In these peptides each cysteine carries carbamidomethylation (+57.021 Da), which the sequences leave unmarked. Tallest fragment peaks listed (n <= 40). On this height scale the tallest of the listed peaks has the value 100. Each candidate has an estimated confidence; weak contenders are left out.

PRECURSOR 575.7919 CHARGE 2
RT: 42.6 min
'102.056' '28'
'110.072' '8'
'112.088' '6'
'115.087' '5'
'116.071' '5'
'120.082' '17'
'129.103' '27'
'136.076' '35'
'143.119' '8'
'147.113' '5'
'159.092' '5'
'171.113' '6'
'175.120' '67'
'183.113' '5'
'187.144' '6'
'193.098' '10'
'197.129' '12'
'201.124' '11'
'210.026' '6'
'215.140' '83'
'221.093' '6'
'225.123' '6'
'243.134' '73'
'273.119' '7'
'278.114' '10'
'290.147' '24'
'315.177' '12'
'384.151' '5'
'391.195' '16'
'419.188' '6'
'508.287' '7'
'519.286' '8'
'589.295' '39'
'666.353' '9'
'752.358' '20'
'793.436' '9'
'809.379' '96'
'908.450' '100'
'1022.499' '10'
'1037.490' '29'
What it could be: {"IEVGYGLEDR": "99%"}
PTMs: none
Chemical formula: C50H79N13O18
Monoisotopic mass: 1149.5666 Da
Explained intensity: 80%
Neutral mass: 1149.569 Da
Residues whose order the peaks leave open: G6-L7
Ions assigned:
908.45,y(8)
809.38,y(7)
215.14,a(2)
243.13,b(2)
175.12,y(1)
589.30,y(5)
136.08,imm Y
1037.49,y(9)
102.06,imm E
290.15,y(2)
752.36,y(6)
391.20,internal GYGL
278.11,internal GYG
193.10,internal GY-CO
143.12,internal GL-CO
273.12,y(2)-NH3
112.09,imm R-NH3
171.11,internal GL
225.12,b(2)-H2O
419.19,y(3)
221.09,internal GY

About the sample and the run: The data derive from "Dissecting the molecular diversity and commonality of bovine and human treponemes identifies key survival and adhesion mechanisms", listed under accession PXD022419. Recorded for this sample: material: cell pellet. Protein cleavage by trypsin. MS/MS acquired on Q Exactive.